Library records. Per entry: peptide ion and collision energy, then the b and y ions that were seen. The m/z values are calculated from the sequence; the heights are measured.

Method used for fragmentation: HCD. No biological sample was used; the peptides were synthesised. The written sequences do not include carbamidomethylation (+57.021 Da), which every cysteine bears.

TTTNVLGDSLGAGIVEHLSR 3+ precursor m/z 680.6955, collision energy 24
175.119	1	y_1
203.103	14	b_2
262.151	2	y_2
370.706	1	y_6(2+)
375.235	2	y_3
418.193	6	b_4
455.759	2	y_8(2+)
491.277	2	y_9(2+)
512.294	3	y_4
517.262	18	b_5
519.788	6	y_10(2+)
576.330	3	y_11(2+)
619.846	7	y_12(2+)
630.346	5	b_6
641.337	6	y_5
677.360	8	y_13(2+)
705.870	70	y_14(2+)
740.405	8	y_6
762.412	100	y_15(2+)
811.947	17	y_16(2+)
853.489	1	y_7
868.968	17	y_17(2+)
910.510	7	y_8
919.492	27	y_18(2+)
981.548	2	y_9
1038.569	7	y_10

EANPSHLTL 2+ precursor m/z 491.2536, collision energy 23
132.102	37	y_1
201.087	19	b_2
233.150	22	y_2
315.130	16	b_3
334.192	36	y_6(2+)
346.234	2	y_3
391.214	24	y_7(2+)
426.732	2	y_8(2+)
483.293	6	y_4
570.325	10	y_5
636.274	1	b_6
667.377	100	y_6
749.358	8	b_7
781.420	37	y_7
850.405	10	b_8
852.457	2	y_8

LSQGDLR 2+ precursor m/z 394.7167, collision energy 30
175.119	55	y_1
201.123	19	b_2
288.203	56	y_2
338.175	2	y_6(2+)
386.203	3	b_4
403.230	8	y_3
460.251	57	y_4
588.310	54	y_5
675.342	100	y_6

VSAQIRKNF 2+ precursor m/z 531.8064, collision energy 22
166.086	13	y_1
187.108	23	b_2
280.129	21	y_2
386.203	16	b_4
403.238	13	y_6(2+)
438.756	85	y_7(2+)
449.267	55	b_8(2+)
482.272	100	y_8(2+)
564.325	16	y_4
677.409	31	y_5
783.484	35	b_7
805.468	24	y_6
876.505	39	y_7
963.537	19	y_8

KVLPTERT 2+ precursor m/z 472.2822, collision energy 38
228.171	6	b_2
276.167	10	y_2
302.158	12	y_5(2+)
341.255	8	b_3
405.209	4	y_3
506.257	8	y_4
603.310	100	y_5
716.394	64	y_6
815.462	28	y_7